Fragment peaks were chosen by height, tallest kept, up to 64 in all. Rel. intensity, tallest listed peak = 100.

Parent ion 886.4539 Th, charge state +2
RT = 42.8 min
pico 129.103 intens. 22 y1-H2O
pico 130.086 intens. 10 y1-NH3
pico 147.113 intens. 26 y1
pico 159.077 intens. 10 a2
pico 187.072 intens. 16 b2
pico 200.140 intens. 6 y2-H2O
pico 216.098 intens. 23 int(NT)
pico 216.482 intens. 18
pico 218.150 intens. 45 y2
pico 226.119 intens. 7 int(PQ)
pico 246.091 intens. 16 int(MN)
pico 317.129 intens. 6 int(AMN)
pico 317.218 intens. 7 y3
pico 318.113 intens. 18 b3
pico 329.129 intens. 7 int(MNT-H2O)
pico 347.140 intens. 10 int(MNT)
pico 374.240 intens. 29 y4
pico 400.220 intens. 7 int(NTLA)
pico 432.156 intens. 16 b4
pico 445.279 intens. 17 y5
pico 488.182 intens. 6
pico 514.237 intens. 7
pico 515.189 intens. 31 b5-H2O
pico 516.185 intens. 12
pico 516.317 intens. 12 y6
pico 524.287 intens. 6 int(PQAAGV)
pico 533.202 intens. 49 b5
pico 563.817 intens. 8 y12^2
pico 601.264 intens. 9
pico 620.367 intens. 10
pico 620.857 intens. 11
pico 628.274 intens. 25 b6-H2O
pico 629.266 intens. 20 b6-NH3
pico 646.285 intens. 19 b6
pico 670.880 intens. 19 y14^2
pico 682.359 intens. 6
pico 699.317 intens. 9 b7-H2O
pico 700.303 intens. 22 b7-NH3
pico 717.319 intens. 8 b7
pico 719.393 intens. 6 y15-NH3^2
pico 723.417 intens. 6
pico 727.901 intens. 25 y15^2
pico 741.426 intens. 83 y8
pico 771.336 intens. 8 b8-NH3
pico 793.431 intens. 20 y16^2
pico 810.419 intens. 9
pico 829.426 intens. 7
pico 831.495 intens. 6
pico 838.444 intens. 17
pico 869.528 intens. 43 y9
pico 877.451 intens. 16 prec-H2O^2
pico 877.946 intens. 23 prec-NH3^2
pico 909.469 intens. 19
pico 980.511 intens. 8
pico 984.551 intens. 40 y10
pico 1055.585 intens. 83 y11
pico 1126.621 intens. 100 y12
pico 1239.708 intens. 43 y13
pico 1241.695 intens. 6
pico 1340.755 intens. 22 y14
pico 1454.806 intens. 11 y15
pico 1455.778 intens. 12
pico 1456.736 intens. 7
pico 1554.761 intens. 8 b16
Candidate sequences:
- DAMNTLAADKPQAAGVAK (prob. 99%)
Mods: none | Elemental formula: C74H126N22O26S | Theoretical neutral mass: 1770.8934 Da | Intensity explained: 86% | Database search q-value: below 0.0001 | From protein: Extrinsic protein in photosystem II (Esi_0099_0089, D8LUC2) | Residues: 157-174 | Taxon: Ectocarpus siliculosus | Measured neutral mass: 1770.893 Da | Order not fixed by the main ion series: D1-A2, P11-Q12

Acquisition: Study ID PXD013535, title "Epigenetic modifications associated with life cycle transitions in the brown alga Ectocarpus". Sample origin: Ectocarpus siliculosus. The sample: strain: Ec32; material: histones from isolated nuclei; extract: acid-extracted histones, SDS-PAGE gel band, protease digest. The sample was digested using trypsin. MS/MS on Q Exactive HF-X, fragmentation by HCD.